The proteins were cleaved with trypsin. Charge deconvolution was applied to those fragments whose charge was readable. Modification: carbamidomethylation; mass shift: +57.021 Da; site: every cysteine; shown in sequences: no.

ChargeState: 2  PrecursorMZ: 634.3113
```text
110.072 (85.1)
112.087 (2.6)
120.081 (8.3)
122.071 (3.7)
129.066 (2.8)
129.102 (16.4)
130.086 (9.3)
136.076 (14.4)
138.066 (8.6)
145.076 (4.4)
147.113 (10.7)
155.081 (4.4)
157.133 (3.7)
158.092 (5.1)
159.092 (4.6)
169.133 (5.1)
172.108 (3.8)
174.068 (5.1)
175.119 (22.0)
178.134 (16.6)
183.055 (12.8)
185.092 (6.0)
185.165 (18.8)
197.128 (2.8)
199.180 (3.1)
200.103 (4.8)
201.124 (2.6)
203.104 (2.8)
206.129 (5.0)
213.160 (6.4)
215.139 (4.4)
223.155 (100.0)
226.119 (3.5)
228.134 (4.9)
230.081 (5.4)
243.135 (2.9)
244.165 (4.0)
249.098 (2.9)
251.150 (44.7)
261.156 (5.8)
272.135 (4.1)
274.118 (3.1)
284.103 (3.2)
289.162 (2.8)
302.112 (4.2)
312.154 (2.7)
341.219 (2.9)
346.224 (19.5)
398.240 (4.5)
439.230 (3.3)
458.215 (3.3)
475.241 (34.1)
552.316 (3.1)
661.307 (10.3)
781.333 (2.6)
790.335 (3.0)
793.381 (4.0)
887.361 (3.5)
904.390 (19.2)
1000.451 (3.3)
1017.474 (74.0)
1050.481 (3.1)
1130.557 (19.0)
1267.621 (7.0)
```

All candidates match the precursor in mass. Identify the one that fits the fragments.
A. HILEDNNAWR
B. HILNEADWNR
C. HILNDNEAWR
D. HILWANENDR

B; HILNEADWNR.

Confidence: near certain
Annotation: 110.072 -> imm. H | 112.087 -> imm. R-NH3 | 158.092 -> y(1)-NH3 | 159.092 -> imm. W | 175.119 -> y(1) | 223.155 -> a(2) | 228.134 -> int(LN) | 251.150 -> b(2) | 272.135 -> y(2)-NH3 | 274.118 -> int(DW-CO) | 289.162 -> y(2) | 302.112 -> int(DW) | 341.219 -> int(ILN) | 346.224 -> b(3)-H2O | 458.215 -> y(3)-NH3 | 475.241 -> y(3) | 661.307 -> y(5) | 793.381 -> b(7) | 887.361 -> y(7)-NH3 | 904.390 -> y(7) | 1000.451 -> y(8)-NH3 | 1017.474 -> y(8) | 1130.557 -> y(9) | 1267.621 -> parent